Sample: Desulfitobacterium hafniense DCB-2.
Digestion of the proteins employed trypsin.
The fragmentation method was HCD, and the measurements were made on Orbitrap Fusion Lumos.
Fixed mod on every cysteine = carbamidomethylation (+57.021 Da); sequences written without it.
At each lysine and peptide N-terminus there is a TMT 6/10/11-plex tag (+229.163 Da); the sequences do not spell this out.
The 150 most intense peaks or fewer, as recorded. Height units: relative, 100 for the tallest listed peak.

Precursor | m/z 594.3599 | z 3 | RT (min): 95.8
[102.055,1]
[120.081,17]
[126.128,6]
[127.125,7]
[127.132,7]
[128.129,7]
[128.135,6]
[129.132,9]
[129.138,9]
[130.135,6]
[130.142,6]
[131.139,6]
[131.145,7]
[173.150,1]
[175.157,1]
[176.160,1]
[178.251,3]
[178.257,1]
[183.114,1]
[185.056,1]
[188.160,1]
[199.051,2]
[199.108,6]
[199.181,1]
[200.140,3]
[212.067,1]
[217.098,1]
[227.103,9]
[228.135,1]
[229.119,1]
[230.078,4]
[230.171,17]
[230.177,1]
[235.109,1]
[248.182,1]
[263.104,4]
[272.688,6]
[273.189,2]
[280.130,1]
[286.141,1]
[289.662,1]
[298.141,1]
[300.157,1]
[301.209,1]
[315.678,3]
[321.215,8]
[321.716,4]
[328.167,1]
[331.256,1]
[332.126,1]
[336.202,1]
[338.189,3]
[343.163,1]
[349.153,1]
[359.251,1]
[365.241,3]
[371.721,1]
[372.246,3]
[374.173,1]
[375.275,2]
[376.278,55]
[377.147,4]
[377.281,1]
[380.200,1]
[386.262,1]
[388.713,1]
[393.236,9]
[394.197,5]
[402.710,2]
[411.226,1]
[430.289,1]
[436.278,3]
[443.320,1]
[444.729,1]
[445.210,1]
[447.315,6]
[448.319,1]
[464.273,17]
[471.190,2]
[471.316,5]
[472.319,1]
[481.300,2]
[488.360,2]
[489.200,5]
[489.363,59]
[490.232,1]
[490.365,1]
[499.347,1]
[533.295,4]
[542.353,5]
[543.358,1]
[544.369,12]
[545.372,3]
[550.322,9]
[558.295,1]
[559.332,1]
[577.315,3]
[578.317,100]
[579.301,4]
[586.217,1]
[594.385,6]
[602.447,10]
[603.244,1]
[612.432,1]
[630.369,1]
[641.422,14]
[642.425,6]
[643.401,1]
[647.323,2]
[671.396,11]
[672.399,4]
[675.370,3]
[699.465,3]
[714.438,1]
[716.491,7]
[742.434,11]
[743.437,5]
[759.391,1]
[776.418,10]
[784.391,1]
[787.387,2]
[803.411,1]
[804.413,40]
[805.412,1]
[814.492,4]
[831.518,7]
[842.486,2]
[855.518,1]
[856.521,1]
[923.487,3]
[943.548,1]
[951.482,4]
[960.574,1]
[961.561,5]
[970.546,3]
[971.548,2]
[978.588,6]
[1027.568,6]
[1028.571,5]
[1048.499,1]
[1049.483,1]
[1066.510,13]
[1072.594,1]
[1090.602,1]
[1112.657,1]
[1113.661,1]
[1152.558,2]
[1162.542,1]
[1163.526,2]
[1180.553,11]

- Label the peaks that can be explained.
  y1 376.28 | y2 447.32 | y3 544.37 | y3++ 272.69 | y4 641.42 | y4++ 321.22 | b1 301.21 | b2 372.25 | b3 471.32 | b4 542.35 | b5 671.40 | b6 742.43 | b7 855.52 | b8 970.55 | b9 1027.57 | y1-NH3 359.25 | y2-NH3 430.29 | a3 443.32 | a5 643.40 | a6 714.44 | internal-LDG 286.14 | internal-VAE 300.16 | imm E 102.06 | tag ion 230.17 | reporter 126.13 | reporter 127.13 | reporter 127.13 | reporter 128.13 | reporter 128.14 | reporter 129.13 | reporter 129.14 | reporter 130.14 | reporter 130.14 | reporter 131.14 | reporter 131.15 | y3++ isotope 273.19 | y4++ isotope 321.72 | y1 isotope 377.28 | y2 isotope 448.32 | b3 isotope 472.32 | b4 isotope 543.36 | y3 isotope 545.37 | y4 isotope 642.43 | b5 isotope 672.40 | b6 isotope 743.44 | b7 isotope 856.52 | b8 isotope 971.55 | b9 isotope 1028.57

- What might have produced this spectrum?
  - AAVAEALDGLPPAK, probability 99%

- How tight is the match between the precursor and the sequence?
  Calculation gives m/z 594.3573, hence an error of +4.4 ppm.

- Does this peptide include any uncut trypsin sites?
  No site was missed.